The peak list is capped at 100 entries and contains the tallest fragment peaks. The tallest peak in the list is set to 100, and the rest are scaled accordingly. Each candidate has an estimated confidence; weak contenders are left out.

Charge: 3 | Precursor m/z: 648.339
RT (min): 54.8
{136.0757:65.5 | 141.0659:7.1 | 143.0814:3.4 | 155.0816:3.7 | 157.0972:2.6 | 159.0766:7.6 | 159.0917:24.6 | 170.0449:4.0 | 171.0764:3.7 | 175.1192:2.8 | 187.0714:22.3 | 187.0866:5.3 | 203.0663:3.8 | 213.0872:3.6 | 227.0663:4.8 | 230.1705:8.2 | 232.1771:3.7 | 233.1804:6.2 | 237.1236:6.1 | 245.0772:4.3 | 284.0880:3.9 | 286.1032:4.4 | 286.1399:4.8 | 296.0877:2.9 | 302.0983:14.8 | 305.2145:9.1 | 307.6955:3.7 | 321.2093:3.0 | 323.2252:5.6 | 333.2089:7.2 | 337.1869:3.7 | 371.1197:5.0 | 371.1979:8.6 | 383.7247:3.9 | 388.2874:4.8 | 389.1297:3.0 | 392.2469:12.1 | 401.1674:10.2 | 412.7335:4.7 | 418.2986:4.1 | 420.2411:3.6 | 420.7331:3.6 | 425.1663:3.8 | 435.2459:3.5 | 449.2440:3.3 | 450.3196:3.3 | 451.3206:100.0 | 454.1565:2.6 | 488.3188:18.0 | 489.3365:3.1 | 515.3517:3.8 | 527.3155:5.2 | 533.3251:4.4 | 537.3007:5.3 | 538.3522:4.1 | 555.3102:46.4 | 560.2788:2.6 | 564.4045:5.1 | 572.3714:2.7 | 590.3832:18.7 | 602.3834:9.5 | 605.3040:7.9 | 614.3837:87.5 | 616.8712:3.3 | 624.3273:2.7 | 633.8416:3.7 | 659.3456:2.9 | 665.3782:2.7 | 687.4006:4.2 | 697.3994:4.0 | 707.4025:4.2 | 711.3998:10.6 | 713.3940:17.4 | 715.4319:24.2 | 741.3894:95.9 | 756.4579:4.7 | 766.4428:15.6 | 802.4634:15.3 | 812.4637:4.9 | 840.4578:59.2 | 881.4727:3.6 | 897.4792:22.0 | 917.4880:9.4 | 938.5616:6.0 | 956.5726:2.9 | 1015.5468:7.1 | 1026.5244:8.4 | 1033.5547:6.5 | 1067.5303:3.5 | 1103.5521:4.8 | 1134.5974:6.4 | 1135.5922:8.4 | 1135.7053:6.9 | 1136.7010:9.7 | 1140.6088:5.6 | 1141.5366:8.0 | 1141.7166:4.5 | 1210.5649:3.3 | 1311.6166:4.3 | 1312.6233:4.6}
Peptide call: (tmtpro)-SYWVGEDSTYK(tmtpro) (confidence 99%)
Formula: C77[13C]14H133N15[15N]4O27; Source protein: Large ribosomal subunit protein eL15 (Rpl15, Q9CZM2); Protein positions: 118-128; Taxon: Mus musculus; Peptide ends: one end was not made by the enzyme; Stretches of unproven order: none
Ions assigned: imm(Y) at 136.0757, int. VG at 157.0972, int. GE-CO at 159.0766, imm(W) at 159.0917, int. GE at 187.0714, int. DS at 203.0663, int. ED-H2O at 227.0663, int. ED at 245.0772, int. GED-H2O at 284.0880, int. VGE at 286.1399, int. GED at 302.0983, tag ion at 305.2145, y2^2 at 307.6955, int. GEDS at 389.1297, b1 at 392.2469, int. VGED at 401.1674, y1 at 451.3206, a2 at 527.3155, b2-H2O at 537.3007, b2 at 555.3102, y2 at 614.3837, a3 at 713.3940, y3 at 715.4319, b3 at 741.3894, y4 at 802.4634, a4 at 812.4637, b4 at 840.4578, b5 at 897.4792, y5 at 917.4880, b6 at 1026.5244, y7 at 1103.5521, b8-H2O at 1210.5649, b9-H2O at 1311.6166, b9-H2O isotope at 1312.6233

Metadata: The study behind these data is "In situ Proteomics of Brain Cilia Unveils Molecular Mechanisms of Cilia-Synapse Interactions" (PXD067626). Derived from Mus musculus. Sample details: extract: streptavidin-enriched biotinylated proteins; fraction: fraction 6. Digestion was done with trypsin. Precursor fragmentation: HCD.